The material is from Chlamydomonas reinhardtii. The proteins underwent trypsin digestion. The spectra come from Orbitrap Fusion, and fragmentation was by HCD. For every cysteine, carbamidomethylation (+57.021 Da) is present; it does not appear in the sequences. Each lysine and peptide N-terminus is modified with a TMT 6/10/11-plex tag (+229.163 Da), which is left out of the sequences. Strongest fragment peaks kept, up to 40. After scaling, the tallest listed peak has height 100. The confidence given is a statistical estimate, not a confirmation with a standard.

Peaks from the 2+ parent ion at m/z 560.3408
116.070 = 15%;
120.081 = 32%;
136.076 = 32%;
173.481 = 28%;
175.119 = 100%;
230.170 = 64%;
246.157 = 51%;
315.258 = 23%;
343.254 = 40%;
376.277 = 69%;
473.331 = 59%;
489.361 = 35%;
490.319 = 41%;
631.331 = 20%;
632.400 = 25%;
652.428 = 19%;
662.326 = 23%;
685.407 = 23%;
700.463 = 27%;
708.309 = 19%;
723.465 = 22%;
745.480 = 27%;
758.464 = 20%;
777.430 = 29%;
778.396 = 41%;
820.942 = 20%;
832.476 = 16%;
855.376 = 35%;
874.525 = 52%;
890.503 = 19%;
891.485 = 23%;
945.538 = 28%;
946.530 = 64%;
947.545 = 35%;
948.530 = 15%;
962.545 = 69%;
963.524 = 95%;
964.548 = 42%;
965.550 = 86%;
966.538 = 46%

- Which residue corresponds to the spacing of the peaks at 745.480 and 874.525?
  They sit 129.045 apart, and that matches glutamate (E) (residue mass 129.043).

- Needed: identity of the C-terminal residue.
  The residue is arginine (R).

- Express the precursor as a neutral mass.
  Subtract 1.00728 from the m/z and multiply the result by 2: 1118.667 Da.

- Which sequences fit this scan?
  LFAALEAR
Posterior probability: 0.98
Also possible: none found

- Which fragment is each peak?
  y(1): 175.119
intact tag: 230.170
b(6): 874.525
y(2): 246.157
b(2): 490.319
b(1): 343.254
imm(F): 120.081
y(7): 777.430
b(5): 745.480
b(4): 632.400
a(1): 315.258

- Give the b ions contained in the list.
  b1, b2, b4, b5 and b6.

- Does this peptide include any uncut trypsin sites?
  No.

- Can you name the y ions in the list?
  y1, y2 and y7.